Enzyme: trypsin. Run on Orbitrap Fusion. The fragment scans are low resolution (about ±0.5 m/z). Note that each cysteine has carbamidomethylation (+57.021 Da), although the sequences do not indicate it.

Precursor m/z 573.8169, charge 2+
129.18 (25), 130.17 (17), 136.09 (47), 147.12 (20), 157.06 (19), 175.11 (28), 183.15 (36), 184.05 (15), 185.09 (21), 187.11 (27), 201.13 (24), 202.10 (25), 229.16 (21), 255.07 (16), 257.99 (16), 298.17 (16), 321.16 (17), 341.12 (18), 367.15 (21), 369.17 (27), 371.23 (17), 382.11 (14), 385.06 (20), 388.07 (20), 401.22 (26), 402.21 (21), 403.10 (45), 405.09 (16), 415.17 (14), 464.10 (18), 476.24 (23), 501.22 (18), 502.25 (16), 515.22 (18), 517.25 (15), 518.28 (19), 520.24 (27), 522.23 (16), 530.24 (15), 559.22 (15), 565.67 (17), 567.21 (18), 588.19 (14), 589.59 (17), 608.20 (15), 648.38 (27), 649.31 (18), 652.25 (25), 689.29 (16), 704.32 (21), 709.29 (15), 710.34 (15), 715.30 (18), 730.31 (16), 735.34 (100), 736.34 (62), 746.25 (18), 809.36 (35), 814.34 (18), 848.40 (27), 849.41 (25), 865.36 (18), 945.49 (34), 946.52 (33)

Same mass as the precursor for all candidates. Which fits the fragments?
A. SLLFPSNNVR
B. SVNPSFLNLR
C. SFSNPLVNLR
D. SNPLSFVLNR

Choose D, SNPLSFVLNR.

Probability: 99%
What each peak is: 735.34 -> y6, 736.34 -> y6 isotope, 945.49 -> y8, 175.11 -> y1, 648.38 -> y5, 848.40 -> y7, 202.10 -> b2, 185.09 -> b2-NH3, 402.21 -> y3, 157.06 -> y1-H2O, 501.22 -> y4, 530.24 -> y9 2+